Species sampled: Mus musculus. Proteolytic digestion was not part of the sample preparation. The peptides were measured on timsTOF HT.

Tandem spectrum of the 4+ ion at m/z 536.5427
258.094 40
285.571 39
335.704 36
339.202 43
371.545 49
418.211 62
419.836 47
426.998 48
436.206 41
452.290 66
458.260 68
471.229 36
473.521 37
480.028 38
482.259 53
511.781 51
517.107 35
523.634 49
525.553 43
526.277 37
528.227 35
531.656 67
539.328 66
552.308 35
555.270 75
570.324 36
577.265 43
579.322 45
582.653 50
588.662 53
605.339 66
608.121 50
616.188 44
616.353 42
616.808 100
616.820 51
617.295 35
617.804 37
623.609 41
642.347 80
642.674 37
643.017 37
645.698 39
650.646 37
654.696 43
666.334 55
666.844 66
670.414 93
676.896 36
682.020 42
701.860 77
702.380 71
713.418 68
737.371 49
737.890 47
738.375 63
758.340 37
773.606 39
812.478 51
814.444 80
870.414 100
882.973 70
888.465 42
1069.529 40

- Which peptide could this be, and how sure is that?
  VTEKVLAAVYKALSDHHVY, near certain

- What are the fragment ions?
  418.21 y3 | 555.27 y4 | 870.41 y7 | 471.23 y8++ | 1069.53 y9 | 616.81 y10++ | 666.33 y11++ | 701.86 y12++ | 737.37 y13++ | 605.34 y16+++ | 511.78 y18++++ | 458.26 b4 | 670.41 b6 | 812.48 b8 | 654.70 b18+++ | 526.28 y9-H2O++ | 539.33 b5-H2O